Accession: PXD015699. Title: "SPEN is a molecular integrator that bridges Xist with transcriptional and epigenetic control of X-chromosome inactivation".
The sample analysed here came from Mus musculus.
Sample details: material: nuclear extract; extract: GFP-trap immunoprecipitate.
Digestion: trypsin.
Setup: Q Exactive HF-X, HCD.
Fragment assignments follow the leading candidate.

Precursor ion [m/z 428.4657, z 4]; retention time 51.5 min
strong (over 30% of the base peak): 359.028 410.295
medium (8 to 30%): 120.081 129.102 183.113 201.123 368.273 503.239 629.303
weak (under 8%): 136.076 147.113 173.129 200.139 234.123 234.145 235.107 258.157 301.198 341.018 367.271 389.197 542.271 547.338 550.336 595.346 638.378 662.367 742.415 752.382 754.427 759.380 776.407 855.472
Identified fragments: imm(F) = 120.081, y1-H2O = 129.102, y1 = 147.113, b2 = 258.157, b3 = 389.197, b4 = 503.239, y4 = 547.338, y5 = 662.367, y6-NH3 = 759.380, y6 = 776.407
Potential peptides:
1. RTMNLGDFNDIMRK, firm
PTMs: none; Elemental formula: C71H119N23O22S2; Monoisotopic mass: 1709.8341 Da; Explained intensity: 24%; Backbone bonds with an ion: 7 of 13; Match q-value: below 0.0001; Protein: Trinucleotide repeat-containing gene 6B protein (Tnrc6b, Q8BKI2); Organism: Mus musculus; Observed mass: 1709.834 Da; Order not shown by the fragments: R1-T2, L5-F8, I11-R13